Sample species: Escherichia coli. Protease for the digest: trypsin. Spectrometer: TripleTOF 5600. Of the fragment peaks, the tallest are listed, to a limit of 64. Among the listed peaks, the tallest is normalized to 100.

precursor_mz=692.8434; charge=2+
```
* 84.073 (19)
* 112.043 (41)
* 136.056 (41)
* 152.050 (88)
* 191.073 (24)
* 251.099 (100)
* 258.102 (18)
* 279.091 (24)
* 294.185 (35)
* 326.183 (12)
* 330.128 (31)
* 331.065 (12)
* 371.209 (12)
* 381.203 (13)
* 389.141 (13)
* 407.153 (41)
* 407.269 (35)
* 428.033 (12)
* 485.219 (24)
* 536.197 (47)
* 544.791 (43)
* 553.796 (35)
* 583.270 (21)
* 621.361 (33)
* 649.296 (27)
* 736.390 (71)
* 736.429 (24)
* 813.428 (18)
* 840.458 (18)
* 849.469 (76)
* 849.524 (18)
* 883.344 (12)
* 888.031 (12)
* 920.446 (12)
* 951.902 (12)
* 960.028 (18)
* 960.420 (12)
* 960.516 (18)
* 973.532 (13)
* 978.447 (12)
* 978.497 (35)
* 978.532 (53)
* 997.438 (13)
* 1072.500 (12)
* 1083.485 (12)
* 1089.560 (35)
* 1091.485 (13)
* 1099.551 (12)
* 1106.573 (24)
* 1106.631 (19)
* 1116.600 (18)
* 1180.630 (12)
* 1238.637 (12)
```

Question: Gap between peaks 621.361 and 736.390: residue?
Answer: That is a gap of 115.029, so it matches aspartate (D) (residue mass 115.027).

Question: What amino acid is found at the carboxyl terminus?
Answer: K (lysine).

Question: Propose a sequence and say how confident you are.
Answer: DYQEIDDVLFK (confident, 99%)

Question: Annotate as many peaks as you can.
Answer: 251.099 a2; 849.469 y7; 736.390 y6; 536.197 b4; 544.791 y9-H2O++; 407.153 b3; 407.269 y3; 294.185 y2; 553.796 y9++; 978.497 y8; 1089.560 y9-NH3; 621.361 y5; 330.128 int. DDV; 1106.573 y9; 960.516 y8-H2O; 389.141 b3-H2O; 1091.485 b9

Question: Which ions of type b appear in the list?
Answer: b3, b4 and b9.

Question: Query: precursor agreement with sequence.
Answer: Computed m/z 692.8352, giving +11.9 ppm error.